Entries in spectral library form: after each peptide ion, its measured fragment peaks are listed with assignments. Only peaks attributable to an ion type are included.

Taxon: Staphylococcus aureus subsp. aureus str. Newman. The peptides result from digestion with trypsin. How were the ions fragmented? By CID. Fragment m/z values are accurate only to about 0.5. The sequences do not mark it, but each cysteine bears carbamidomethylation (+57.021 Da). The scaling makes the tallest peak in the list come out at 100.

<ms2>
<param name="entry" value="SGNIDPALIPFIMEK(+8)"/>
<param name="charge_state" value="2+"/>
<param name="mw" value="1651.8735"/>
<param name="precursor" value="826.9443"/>
<mz>344.25 372.13 415.30 470.27 487.21 655.45 754.46 768.33 772.45 773.33 864.48 881.47 882.62 885.60 886.53 998.65 1069.60 1148.69 1166.76 1238.73 1281.86 1369.82 1394.89</mz>
<i>3 6 3 8 19 5 6 21 67 3 10 36 6 27 3 10 8 3 100 4 42 3 4</i>
<annotation>"a4" "b4" "y3" "b5-17" "b5" "b7" "y6-18" "b8" "y6" "y6 isotope" "b9-17" "b9" "b9 isotope" "y7" "y7 isotope" "y8" "y9" "y10-18" "y10" "b12" "y11" "b13" "y12"</annotation>
</ms2>
Estimated confidence: probable
Alternatives: SGNLDPALIPFIMEK(+8) (unlikely)